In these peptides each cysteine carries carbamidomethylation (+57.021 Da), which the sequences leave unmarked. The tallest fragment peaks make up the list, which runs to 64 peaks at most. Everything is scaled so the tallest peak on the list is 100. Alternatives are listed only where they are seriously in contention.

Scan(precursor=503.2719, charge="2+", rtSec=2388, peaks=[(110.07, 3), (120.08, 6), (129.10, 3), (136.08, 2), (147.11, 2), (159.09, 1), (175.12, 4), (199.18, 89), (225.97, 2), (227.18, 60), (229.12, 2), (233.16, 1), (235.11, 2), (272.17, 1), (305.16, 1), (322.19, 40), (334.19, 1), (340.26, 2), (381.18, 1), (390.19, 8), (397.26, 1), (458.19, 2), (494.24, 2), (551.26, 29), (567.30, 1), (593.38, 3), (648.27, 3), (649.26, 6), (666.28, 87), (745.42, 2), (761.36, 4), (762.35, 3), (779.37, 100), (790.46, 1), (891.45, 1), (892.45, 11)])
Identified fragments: 175.12 = y1 +R; 322.19 = y2 +F; 494.24 = y4 +GD; 551.26 = y5 +G; 666.28 = y6 +D; 779.37 = y7 +L; 390.19 = y7^2; 892.45 = y8 +L; 227.18 = b2 +LL; 340.26 = b3 +L; 305.16 = y2-NH3; 648.27 = y6-H2O; 649.26 = y6-NH3; 761.36 = y7-H2O; 762.35 = y7-NH3; 381.18 = y7-H2O^2; 199.18 = a2; 229.12 = internal LD; 120.08 = F immonium
Top hit: LLLDGGDFR - very high
Chemical formula: C45H72N12O14
Explained intensity: 94%
Backbone bonds with an ion: 7 of 8
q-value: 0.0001
Observed mass: 1004.529 Da
Order not shown by the fragments: G6-D7

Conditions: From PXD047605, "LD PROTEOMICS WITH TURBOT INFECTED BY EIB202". This one is from Scophthalmus maximus. Conditions of this sample: material: liver lipid droplets; time: 48 hours post-injection; treatment: PBS injection (control). The proteins underwent trypsin digestion. Recorded with HCD fragmentation (instrument: Q Exactive HF).